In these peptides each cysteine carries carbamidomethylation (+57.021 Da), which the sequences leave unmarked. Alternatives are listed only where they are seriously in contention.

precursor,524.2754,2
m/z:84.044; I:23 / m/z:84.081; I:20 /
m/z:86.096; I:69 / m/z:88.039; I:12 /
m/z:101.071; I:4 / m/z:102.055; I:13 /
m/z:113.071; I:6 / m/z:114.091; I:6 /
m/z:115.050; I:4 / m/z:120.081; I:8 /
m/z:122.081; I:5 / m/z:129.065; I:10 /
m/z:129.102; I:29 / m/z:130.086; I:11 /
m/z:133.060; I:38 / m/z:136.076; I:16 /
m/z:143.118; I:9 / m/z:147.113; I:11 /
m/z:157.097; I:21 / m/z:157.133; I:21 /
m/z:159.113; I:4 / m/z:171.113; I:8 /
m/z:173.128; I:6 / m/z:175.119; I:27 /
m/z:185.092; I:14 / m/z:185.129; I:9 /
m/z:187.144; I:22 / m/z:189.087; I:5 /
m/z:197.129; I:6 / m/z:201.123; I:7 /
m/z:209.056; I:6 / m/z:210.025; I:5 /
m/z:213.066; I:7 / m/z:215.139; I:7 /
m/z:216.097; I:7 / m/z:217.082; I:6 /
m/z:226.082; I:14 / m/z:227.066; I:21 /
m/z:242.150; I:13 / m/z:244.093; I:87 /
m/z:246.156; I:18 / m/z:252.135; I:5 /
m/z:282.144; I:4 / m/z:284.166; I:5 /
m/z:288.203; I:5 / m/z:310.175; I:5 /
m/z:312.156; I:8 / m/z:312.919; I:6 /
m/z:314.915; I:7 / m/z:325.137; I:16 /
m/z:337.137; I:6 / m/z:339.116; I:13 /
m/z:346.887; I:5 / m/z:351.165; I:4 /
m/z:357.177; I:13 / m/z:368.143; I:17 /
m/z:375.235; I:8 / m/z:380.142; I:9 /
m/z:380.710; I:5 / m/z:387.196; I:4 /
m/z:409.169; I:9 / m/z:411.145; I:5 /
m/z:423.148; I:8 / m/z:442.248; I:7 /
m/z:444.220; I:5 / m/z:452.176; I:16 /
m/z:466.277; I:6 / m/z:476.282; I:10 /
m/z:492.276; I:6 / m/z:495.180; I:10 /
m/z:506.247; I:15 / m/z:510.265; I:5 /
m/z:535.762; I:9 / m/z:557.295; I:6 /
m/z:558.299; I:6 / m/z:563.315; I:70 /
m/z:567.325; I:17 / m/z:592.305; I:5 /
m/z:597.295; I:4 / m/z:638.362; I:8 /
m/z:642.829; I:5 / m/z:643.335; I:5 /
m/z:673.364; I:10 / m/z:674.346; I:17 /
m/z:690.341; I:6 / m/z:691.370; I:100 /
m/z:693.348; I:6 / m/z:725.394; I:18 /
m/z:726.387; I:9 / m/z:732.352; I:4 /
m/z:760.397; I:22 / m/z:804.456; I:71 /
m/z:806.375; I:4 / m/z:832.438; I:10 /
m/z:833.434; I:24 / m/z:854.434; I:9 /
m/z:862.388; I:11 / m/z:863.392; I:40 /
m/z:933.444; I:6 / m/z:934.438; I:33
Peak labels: 175.119 = y1 +R, 288.203 = y2 +L, 375.235 = y3 +S, 476.282 = y4 +T, 563.315 = y5 +S, 691.370 = y6 +Q, 804.456 = y7 +I, 244.093 = b2 +DQ, 357.177 = b3 +I, 673.364 = y6-H2O, 674.346 = y6-NH3, 226.082 = b2-H2O, 227.066 = b2-NH3, 88.039 = a1, 216.097 = a2, 84.044 = imm Q-NH3, 86.096 = imm L/I, 101.071 = imm Q
Likeliest peptide: DQIQSTSLR
Match probability: 0.99
Modified residues: none
Molecular formula: C42H74N14O17
Intensity explained: 40%
Cleavages seen: 7 of 8
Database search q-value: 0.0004
Organism: Pisum sativum
Order not shown by the fragments: D1-Q2

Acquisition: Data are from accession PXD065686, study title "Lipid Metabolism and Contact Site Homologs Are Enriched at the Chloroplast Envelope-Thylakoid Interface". Taxon: Lathyrus oleraceus. Experimental condition: material: chloroplast membrane fraction; extract: sucrose gradient membrane fraction, in-gel tryptic digest. The peptides result from digestion with trypsin. MS/MS acquired on Orbitrap Eclipse.